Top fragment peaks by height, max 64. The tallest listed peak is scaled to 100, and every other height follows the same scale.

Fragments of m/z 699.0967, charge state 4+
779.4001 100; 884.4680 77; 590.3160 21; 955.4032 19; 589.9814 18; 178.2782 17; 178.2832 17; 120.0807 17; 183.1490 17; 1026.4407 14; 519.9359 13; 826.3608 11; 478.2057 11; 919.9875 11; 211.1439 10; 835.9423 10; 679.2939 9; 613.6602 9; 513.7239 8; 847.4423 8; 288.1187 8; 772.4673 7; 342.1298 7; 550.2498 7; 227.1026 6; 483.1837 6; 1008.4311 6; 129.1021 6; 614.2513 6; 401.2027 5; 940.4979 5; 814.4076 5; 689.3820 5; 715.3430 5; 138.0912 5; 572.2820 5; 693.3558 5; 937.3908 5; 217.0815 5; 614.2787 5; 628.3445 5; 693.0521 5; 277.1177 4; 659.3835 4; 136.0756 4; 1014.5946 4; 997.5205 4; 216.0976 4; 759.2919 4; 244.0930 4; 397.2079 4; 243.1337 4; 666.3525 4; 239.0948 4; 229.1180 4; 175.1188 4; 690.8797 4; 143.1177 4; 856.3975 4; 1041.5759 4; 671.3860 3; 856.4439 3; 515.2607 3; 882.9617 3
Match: TGEYVEFEAPLPEDMAELIENLRK
Reliability: 0.99
Other contenders: -
Modified residues: none
Chemical formula: C124H193N29O42S
Share of listed intensity explained: 71%
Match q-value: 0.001
Source protein: Uncharacterized RNA pseudouridine synthase YlyB (ylyB, Q45480)
Position in protein: 278-301
Protein's organism: Bacillus subtilis
Stretches of unproven order: T1-E3, Y4-V5, P12-E13, D14-A16, E17-L18, E20-K24
Labelled peaks: 120.0807: Imm-F; 129.1021: y1-18; 136.0756: Imm-Y; 183.1490: internal PL-28; 211.1439: internal PL; 216.0976: internal EN-28; 227.1026: internal PE; 229.1180: internal VE; 243.1337: internal EL; 244.0930: internal EN; 277.1177: internal EF; 288.1187: b3; 342.1298: internal PED; 519.9359: y13^3; 550.2498: b5; 589.9814: y15^3; 590.3160: y15^3 M+1; 613.6602: y16^3; 659.3835: y5; 666.3525: y11^2; 679.2939: b6; 772.4673: y6; 779.4001: y13^2; 826.3608: b7; 835.9423: y14^2; 884.4680: y15^2; 919.9875: y16^2; 937.3908: b8-18; 955.4032: b8; 1008.4311: b9-18; 1014.5946: y8; 1026.4407: b9

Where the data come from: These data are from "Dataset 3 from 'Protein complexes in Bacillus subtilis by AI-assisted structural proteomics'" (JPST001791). Origin (species): Bacillus subtilis subsp. subtilis str. 168. The sample: strain: 168; material: cells, soluble proteome; treatment: in-cell crosslinking with DSSO; extract: crosslinked peptides enriched by cation exchange and size exclusion chromatography. Digestion of the proteins employed trypsin. For these measurements the instrument was Orbitrap Fusion Lumos.